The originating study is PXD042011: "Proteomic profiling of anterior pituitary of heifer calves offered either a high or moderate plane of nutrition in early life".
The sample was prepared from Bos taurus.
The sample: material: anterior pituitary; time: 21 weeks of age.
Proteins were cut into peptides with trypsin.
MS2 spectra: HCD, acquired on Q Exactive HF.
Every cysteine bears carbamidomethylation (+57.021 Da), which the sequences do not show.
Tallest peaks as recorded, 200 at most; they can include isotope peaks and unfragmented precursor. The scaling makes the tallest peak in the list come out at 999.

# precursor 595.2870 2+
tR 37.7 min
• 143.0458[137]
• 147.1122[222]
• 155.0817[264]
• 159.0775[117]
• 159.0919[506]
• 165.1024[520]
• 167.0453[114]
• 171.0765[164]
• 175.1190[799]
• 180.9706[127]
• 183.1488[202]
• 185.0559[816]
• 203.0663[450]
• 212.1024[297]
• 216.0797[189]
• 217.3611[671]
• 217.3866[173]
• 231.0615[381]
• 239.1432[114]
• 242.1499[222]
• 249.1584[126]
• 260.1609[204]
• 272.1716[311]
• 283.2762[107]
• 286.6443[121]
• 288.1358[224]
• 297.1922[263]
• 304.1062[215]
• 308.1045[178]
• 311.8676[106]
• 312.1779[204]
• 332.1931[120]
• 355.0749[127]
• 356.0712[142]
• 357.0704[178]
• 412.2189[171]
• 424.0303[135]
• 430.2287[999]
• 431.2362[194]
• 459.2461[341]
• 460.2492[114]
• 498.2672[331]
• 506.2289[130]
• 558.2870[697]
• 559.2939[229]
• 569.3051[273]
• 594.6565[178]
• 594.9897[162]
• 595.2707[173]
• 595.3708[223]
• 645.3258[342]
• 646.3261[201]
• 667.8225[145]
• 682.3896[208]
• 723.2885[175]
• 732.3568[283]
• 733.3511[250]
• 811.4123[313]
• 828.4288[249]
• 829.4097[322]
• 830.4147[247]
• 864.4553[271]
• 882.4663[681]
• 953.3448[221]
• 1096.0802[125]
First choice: FCAELAPEPR
Certainty: very high, 99%
Mods: only the fixed ones
Explained intensity: 17%
Backbone bonds with an ion: 6 of 9
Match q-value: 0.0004
Protein match: UDP-N-acetylglucosamine pyrophosphorylase 1 like 1 (UAP1L1, A0AAA9SCQ9)
Position in protein: 22-31
Order not shown by the fragments: F1-C2, A3-E4, P7-E8
Matched peaks:
175.1190 → y1+
272.1716 → y2+
308.1045 → b2+
498.2672 → y4+
569.3051 → y5+
682.3896 → y6+
864.4553 → y8-H2O+
882.4663 → y8+
Probably mixed in: DDGCYRGEPSWFHR (3+), giving b2+ 231.0615, y2+ 312.1779, y3+ 459.2461, y4+ 645.3258, y5+ 732.3568, y6+ 829.4097, b8+ 953.3448